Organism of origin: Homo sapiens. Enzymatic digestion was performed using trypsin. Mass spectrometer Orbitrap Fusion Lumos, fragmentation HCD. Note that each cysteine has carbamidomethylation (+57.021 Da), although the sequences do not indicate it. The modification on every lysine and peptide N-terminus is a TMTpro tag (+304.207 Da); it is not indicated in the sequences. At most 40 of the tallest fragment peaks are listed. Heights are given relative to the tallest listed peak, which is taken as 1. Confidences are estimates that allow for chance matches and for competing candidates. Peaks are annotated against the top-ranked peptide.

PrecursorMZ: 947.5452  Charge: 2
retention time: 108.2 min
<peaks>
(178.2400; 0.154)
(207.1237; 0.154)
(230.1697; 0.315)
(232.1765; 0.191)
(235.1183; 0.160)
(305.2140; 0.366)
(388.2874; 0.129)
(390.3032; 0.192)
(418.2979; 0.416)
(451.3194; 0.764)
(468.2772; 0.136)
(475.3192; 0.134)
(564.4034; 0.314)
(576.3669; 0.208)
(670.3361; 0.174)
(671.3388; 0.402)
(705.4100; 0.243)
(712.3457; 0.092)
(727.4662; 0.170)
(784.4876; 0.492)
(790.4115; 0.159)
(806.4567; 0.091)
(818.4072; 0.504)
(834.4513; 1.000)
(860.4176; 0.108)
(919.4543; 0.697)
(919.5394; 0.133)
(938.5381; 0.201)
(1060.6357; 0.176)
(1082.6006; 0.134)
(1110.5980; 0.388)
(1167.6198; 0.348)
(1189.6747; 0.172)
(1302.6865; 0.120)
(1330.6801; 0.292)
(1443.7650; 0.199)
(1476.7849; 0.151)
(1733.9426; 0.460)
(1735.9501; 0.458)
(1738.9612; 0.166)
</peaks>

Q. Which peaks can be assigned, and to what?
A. 451.3194 (y1); 564.4034 (y2); 727.4662 (y3); 784.4876 (y4); 1060.6357 (y6); 1189.6747 (y7); 1476.7849 (y10); 418.2979 (b1); 475.3192 (b2); 576.3669 (b3); 705.4100 (b4); 834.4513 (b5); 1110.5980 (b7); 1167.6198 (b8); 1330.6801 (b9); 1443.7650 (b10); 390.3032 (a1); 806.4567 (a5); 1082.6006 (a7); 1302.6865 (a9); 938.5381 (parent-H2O 2+); 305.2140 (cleaved tag)

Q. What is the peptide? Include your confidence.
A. LGTEELYGYLK (high, 99%)

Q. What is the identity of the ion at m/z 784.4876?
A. At m/z 784.4876 the ion is y4, which denotes the last 4 residues (GYLK), charge 1+.

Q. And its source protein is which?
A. Casein kinase II subunit alpha' (CSNK2A2, P19784), residues 250 to 260.

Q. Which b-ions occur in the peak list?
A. b1, b2, b3, b4, b5, b7, b8, b9 and b10.